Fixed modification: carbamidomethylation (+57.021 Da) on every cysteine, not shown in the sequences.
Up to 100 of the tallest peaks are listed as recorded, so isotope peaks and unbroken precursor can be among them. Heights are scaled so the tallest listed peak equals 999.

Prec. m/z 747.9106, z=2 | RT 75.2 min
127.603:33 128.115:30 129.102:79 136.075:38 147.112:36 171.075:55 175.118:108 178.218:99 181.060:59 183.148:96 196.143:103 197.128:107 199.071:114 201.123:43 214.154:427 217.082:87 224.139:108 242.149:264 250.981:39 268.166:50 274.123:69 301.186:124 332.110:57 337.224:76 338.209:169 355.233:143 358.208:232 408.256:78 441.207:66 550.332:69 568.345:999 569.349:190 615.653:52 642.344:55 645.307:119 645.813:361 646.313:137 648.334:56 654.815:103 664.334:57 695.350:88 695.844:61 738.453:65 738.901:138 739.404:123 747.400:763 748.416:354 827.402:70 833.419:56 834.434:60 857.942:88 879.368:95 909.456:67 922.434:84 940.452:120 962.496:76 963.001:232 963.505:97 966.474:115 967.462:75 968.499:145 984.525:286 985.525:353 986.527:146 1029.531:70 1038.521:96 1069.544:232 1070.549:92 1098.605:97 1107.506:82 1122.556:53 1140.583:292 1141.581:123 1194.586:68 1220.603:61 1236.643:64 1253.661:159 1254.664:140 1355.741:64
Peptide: QLIATDDAVPLGPGK
Match confidence: 99%
Formula: C66H111N17O22; Bonds covered: 10 of 14; From protein: Bridge-like lipid transfer protein family member 2 (BLTP2, Q14667); Position in protein: 2061-2075; Observed mass: 1493.807 Da; Residues the ladder does not order: Q1-L2, A8-V9, P10-L11, P13-G14
Peak identities: y6 = 568.345, a2 = 214.154, y12 = 1140.583, b2 = 242.149, y11 = 1069.544, y4 = 358.208, y6 iso1 = 569.349, b3-NH3 = 338.209, y13 = 1253.661, y10 = 968.499, b3 = 355.233, y13 iso1 = 1254.664, prec-H2O²⁺ = 738.901, y3 = 301.186, y12 iso1 = 1141.581, prec-H2O²⁺ iso1 = 739.404, internal-TD-H2O = 199.071, b2-H2O = 224.139, internal-VP = 197.128, y11 iso1 = 1070.549, internal-TD = 217.082, y1-H2O = 129.102, b4-H2O = 408.256, b3-H2O = 337.224, b9-H2O = 909.456, y8 = 738.453, y13-NH3 = 1236.643, internal-TDD = 332.110, b6 = 642.344, y12-H2O = 1122.556, internal-AVP = 268.166, y1 = 147.112

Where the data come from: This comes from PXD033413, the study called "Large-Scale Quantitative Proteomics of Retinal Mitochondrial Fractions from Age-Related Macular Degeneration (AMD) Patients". Material from Homo sapiens was analysed. The sample: material: retinal pigment epithelium, organelle-enriched fraction; clinical group: no AMD (Minnesota Grading System stage 1). The proteins underwent trypsin digestion. Analysis was carried out on Orbitrap Fusion Lumos.